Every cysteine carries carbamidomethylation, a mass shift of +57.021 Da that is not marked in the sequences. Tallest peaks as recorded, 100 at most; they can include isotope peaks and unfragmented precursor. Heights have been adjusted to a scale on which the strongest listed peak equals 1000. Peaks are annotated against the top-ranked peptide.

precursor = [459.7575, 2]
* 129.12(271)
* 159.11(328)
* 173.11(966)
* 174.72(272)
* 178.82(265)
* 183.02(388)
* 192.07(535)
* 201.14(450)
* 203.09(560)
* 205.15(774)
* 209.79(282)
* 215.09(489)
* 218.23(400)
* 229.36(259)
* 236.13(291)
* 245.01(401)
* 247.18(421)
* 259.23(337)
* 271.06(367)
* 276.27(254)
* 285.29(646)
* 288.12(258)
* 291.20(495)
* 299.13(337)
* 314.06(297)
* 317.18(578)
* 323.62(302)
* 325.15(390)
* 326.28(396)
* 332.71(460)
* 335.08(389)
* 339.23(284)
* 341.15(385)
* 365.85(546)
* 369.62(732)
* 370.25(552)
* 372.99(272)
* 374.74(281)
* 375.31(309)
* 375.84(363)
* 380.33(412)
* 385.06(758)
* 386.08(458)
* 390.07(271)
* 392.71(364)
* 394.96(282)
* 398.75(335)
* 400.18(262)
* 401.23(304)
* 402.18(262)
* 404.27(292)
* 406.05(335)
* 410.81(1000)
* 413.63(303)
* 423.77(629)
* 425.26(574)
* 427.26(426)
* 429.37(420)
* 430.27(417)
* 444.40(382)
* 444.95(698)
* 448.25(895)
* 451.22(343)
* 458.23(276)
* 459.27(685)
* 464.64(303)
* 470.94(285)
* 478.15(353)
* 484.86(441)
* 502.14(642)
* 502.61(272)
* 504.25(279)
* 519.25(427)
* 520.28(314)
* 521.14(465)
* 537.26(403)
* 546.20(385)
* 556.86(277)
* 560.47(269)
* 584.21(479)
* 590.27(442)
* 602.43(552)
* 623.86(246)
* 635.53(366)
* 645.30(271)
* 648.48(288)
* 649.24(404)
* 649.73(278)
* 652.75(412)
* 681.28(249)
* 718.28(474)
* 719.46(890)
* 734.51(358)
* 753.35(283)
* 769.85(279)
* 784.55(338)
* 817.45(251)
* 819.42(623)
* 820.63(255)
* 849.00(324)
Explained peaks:
y2 +AK: 218.23
y3 +V: 317.18
y4 +M: 448.25
y5 +A: 519.25
y7 +AQ: 718.28
y8 +T: 819.42
b2 +VT: 201.14
b4 +AQ: 400.18
y1-H2O: 129.12
a2: 173.11
Possible peptides:
1) VTAQAMVAK - almost certain, 99%
Error: +0.0 ppm; Bond coverage: 6 of 8; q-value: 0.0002; From protein: Probable fructose-bisphosphate aldolase class 1 (Tery_1687, Q114W6); Neutral mass: 917.500 Da; Order not shown by the fragments: A3-Q4, A8-K9

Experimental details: The material is from Trichodesmium erythraeum IMS101. Digested with trypsin. Instrument for these spectra: Orbitrap Fusion. Fragment tolerance: 0.5 m/z.